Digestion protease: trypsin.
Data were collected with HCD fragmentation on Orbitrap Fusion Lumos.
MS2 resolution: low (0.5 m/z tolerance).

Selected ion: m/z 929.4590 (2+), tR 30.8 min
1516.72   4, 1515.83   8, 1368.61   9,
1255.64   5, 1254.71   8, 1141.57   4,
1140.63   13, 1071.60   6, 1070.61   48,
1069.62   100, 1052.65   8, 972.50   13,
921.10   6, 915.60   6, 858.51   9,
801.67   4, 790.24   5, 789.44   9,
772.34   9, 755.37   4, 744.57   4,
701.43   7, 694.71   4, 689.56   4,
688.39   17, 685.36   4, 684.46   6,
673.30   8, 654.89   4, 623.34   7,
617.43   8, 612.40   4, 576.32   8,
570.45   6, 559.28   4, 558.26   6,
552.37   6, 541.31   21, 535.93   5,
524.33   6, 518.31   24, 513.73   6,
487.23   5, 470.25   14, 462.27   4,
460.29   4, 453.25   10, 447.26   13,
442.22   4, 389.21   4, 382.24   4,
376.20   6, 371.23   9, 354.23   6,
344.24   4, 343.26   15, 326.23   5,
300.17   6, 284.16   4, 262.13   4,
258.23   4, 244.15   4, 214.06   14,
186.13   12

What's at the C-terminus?
Residue: lysine (K).

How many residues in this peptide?
Residues: 19.

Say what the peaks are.
447.26 = y4+, 518.31 = y5+, 617.43 = y6+, 688.39 = y7+, 858.51 = y9+, 915.60 = y10+, 972.50 = y11+, 1069.62 = y12+, 1140.63 = y13+, 1254.71 = y14+, 1368.61 = y15+, 1515.83 = y16+, 214.06 = b2+, 343.26 = b3+, 789.44 = b7+, 258.23 = y2-H2O+, 1052.65 = y12-NH3+, 326.23 = b3-NH3+, 701.43 = b6-NH3+, 772.34 = b7-NH3+, 186.13 = a2+, 462.27 = a4+, 576.32 = a5+, 689.56 = y7+ 13C, 1070.61 = y12+ 13C, 1141.57 = y13+ 13C, 1255.64 = y14+ 13C, 1516.72 = y16+ 13C

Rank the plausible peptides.
#1 NVEFNNAPGGGIAVAGNEK (99%)